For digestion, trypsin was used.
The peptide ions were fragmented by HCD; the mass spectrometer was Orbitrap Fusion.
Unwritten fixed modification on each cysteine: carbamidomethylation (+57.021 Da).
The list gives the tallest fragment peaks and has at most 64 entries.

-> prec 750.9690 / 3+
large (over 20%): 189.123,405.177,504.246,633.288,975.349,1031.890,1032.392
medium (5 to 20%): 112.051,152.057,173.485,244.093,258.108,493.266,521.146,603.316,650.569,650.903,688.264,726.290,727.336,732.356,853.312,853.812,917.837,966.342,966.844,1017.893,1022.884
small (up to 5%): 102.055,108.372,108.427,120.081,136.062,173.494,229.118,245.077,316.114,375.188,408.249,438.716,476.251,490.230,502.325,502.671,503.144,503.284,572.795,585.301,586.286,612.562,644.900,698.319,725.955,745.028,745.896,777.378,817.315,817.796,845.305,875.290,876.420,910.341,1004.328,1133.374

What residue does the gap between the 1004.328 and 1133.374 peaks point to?
A gap of 129.046 fits glutamate (E), residue mass 129.043.

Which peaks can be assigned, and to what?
{"189.123": "y2", "244.093": "b2", "875.290": "b7", "1004.328": "b8", "1133.374": "b9", "817.796": "b13²⁺", "853.312": "b14²⁺", "917.837": "b15²⁺", "975.349": "b16²⁺", "1031.890": "b17²⁺", "966.342": "b16-H2O²⁺", "1022.884": "b17-H2O²⁺", "316.114": "internal DEA", "102.055": "imm E", "853.812": "b14²⁺ iso1", "966.844": "b16-H2O²⁺ iso1", "1032.392": "b17²⁺ iso1"}

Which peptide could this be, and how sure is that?
NEDEEEEEEEKDEAEDLLG (very high, 99%)

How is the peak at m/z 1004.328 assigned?
The ion b8 gives the peak at m/z 1004.328; it corresponds to the first 8 residues (NEDEEEEE), charge 1+.